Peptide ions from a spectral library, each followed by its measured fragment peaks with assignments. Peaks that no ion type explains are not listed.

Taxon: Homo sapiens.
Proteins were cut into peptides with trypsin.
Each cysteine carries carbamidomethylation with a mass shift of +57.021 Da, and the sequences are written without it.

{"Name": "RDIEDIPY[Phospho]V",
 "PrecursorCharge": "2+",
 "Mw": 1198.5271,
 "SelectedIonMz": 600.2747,
 "data": {"313.10": [116, "int. PY[Phospho]-CO"],"341.09": [140, "int. PY[Phospho]"],"440.16": [25, "y_3-H2O"],"458.17": [793, "y_3"],"514.27": [20, "b_4"],"569.20": [25, "int. DIPY[Phospho]"],"571.26": [48, "y_4"],"629.29": [179, "b_5"],"714.38": [62, "a_6"],"742.37": [999, "b_6"],"839.42": [18, "b_7"],"1082.45": [54, "b_8"]}}
Estimated probability: 0.98